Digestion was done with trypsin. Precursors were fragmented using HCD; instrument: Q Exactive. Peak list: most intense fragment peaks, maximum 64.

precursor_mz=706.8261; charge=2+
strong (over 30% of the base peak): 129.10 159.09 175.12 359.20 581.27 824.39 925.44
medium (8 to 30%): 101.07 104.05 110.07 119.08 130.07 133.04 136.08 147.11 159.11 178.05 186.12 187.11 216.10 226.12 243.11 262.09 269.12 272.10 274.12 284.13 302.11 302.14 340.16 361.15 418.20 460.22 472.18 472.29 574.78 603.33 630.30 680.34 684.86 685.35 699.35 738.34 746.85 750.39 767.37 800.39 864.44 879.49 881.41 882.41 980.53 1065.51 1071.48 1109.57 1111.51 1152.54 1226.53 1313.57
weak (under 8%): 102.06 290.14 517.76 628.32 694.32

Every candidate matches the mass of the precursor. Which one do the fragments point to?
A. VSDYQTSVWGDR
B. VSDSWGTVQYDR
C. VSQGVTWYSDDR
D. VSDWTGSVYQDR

D, sequence VSDWTGSVYQDR.

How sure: very high
Fragment assignments: 101.07 = imm(Q) | 136.08 = imm(Y) | 159.09 = imm(W) | 159.11 = a2+ | 175.12 = y1+ | 187.11 = b2+ | 284.13 = b3-H2O+ | 290.14 = y2+ | 418.20 = y3+ | 581.27 = y4+ | 680.34 = y5+ | 767.37 = y6+ | 824.39 = y7+ | 925.44 = y8+ | 1111.51 = y9+ | 1313.57 = y11+